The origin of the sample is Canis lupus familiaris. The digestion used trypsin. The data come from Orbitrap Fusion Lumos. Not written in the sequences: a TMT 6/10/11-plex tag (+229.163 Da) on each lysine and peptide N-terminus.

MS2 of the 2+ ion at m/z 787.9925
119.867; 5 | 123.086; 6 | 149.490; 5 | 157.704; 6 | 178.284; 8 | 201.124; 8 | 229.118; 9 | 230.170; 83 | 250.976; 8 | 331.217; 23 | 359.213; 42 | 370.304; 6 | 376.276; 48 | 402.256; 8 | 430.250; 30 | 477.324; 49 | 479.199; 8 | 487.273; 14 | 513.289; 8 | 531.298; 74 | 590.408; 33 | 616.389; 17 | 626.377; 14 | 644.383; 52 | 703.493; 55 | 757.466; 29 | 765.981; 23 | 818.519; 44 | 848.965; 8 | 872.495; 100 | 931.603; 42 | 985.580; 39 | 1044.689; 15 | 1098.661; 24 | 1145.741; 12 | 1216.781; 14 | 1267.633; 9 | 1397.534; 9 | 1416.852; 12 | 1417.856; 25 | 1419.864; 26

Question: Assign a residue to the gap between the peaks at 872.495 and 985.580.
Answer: A difference of 113.085 is observed; it matches leucine or isoleucine (L/I), residue mass 113.084.

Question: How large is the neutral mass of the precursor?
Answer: It is 1573.970 Da, since (m/z − 1.00728) × 2 gives that value.

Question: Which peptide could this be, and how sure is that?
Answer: EATIIDILTK
Estimated confidence: very strong, 99%
Close rivals: none

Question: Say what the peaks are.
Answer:
int. ID-CO	201.12
int. ID	229.12
whole tag	230.17
a1	331.22
b1	359.21
y1	376.28
a2	402.26
b2	430.25
y2	477.32
b3-H2O	513.29
b3	531.30
y3	590.41
a4	616.39
b4-H2O	626.38
b4	644.38
y4	703.49
b5	757.47
y5	818.52
b6	872.50
y6	931.60
b7	985.58
y7	1044.69
b8	1098.66
y8	1145.74
y9	1216.78